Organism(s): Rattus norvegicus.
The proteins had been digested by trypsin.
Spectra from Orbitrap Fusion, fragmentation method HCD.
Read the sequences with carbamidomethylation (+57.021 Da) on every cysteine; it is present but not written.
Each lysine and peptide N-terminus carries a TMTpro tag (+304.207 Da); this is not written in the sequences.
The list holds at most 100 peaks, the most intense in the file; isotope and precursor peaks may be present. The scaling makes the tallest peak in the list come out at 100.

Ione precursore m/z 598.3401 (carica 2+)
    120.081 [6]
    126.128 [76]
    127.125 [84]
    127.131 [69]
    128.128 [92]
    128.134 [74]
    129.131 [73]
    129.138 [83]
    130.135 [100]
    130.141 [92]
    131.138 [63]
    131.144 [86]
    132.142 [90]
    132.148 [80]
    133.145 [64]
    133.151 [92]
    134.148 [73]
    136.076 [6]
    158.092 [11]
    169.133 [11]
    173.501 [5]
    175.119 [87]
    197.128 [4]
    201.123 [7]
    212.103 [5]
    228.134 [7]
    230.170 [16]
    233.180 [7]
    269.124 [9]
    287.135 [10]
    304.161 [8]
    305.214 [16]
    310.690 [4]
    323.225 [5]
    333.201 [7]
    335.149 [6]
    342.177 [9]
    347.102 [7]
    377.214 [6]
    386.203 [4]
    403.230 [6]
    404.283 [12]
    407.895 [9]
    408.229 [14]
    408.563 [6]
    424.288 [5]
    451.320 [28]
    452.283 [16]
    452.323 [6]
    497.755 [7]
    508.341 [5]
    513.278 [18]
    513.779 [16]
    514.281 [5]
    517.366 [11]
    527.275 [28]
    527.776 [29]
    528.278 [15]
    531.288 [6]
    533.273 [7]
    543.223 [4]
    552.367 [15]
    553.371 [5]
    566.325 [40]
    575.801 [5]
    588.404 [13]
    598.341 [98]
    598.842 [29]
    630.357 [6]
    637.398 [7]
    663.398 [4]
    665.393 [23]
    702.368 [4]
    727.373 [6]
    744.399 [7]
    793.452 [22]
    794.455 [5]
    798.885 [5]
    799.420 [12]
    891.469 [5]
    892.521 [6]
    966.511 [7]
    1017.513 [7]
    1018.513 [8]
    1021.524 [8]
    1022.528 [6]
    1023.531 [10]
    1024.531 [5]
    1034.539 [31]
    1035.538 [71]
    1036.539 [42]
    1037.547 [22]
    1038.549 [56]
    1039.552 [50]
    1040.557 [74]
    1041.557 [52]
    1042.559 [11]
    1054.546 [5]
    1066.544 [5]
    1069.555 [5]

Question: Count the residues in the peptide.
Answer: It has 7 residues.

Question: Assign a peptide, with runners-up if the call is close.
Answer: FNVQVER
Confidence: firm, 99%

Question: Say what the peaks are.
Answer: 130.135 = tag reporter, 598.341 = parent(2+), 128.128 = tag reporter, 133.151 = tag reporter, 130.141 = tag reporter, 132.142 = tag reporter, 175.119 = y1, 131.144 = tag reporter, 127.125 = tag reporter, 129.138 = tag reporter, 132.148 = tag reporter, 126.128 = tag reporter, 128.134 = tag reporter, 129.131 = tag reporter, 134.148 = tag reporter, 127.131 = tag reporter, 133.145 = tag reporter, 131.138 = tag reporter, 566.325 = b2, 598.842 = parent(2+)+i, 665.393 = b3, 793.452 = b4, 513.278 = y4-18, 452.283 = b1, 305.214 = tag ion, 158.092 = y1-17, 287.135 = y2-17, 342.177 = int(NVQ), 304.161 = y2, 744.399 = y6, 637.398 = a3, 892.521 = b5, 630.357 = y5, 727.373 = y6-17, 531.288 = y4, 403.230 = y3, 120.081 = immonium F, 794.455 = b4+i, 514.281 = y4-18+i, 424.288 = a1, 386.203 = y3-17

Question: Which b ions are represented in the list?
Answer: b1, b2, b3, b4 and b5.

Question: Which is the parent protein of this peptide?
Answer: Sodium/potassium/calcium exchanger 2 (Slc24a2, O54701), residues 283 to 289.

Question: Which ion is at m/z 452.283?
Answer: m/z 452.283 corresponds to b1, i.e. the first residue (F), charge 1+.

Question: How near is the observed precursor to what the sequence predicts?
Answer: Taking 598.3414 as the calculated m/z, the error equals -2.1 ppm.